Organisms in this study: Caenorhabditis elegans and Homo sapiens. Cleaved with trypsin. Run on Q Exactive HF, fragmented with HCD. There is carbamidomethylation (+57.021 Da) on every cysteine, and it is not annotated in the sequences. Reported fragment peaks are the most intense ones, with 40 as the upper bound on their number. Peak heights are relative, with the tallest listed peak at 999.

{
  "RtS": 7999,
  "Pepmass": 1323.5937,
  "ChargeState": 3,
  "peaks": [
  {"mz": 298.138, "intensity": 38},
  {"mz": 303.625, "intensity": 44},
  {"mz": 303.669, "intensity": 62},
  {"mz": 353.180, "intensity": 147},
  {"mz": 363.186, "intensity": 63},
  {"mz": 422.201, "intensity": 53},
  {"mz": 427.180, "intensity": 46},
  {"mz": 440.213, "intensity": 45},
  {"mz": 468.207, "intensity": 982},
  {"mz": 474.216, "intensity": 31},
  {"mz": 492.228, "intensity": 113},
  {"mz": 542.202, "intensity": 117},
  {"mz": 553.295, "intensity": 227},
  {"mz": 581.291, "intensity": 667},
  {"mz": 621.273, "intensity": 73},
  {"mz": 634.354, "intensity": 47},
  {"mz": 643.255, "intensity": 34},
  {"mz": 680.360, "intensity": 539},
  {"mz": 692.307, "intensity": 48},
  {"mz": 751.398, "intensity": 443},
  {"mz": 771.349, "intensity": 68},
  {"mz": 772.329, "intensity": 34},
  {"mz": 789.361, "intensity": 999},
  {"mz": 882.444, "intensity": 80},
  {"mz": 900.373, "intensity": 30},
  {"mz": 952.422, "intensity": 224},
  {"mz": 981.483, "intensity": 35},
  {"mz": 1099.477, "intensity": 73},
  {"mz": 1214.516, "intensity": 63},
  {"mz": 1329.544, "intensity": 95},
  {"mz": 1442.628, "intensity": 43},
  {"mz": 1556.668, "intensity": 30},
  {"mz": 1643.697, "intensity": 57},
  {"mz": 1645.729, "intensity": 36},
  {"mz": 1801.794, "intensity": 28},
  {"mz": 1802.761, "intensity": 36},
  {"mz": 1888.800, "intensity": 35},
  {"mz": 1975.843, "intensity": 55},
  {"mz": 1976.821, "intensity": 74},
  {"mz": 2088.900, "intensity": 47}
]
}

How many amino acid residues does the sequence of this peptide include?
Peptide length = 37 residues.

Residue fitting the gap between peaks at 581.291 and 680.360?
The interval measures 99.069 and matches valine (V), residue mass 99.068.

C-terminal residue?
K, that is, lysine.

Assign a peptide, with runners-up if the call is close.
1. (pyro)-QLQDLVAM(ox)VQDDDAAQGVISASASNLDDFYPAEEDTK, probability 0.99

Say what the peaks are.
298.138,PAE internal
353.180,b(3)+
363.186,y(3)+
427.180,PAEE internal
440.213,a(4)+
468.207,b(4)+
474.216,y(4)-H2O+
492.228,y(4)+
553.295,a(5)+
581.291,b(5)+
621.273,y(5)+
643.255,PAEEDT internal
680.360,b(6)+
692.307,y(6)+
751.398,b(7)+
771.349,y(7)-H2O+
772.329,y(7)-NH3+
789.361,y(7)+
952.422,y(8)+
1214.516,y(10)+
1329.544,y(11)+
1442.628,y(12)+
1556.668,y(13)+
1643.697,y(14)+

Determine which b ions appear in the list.
b3, b4, b5, b6 and b7.

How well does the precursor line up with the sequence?
Calculated m/z 1323.6004 implies an error of -5.0 ppm.

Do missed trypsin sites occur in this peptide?
No site was missed.

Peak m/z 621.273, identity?
mz=621.273; ion=y(5)+; description=the last 5 residues (EEDTK), charge 1+